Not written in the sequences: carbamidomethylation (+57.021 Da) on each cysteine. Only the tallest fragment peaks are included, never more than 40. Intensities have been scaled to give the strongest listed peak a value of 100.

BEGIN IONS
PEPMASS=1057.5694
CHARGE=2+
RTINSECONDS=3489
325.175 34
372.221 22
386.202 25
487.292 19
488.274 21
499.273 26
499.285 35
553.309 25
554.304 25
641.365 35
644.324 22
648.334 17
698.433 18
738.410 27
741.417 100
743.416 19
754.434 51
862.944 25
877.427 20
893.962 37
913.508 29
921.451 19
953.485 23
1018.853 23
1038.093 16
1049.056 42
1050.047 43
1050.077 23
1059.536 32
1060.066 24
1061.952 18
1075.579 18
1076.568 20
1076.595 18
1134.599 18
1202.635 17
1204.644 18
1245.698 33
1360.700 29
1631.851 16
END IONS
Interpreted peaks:
ion	m/z
y7	741.417
b8	754.434
prec-NH3++	1049.056
b7	641.365
b5	499.285
y11	1245.698
y12	1360.700
y17-NH3++	913.508
internal ASQV	386.202
y4	488.274
y9	1075.579
b12	1202.635
What it could be:
1. IASQVAALDLGYK[+43.0058]PGVEAIR, 40%

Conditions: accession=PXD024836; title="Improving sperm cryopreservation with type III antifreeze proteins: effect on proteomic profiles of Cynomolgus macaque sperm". Sample details: organism: Macaca fascicularis; material: sperm. Digestion protease: trypsin. Acquisition was done on timsTOF Pro.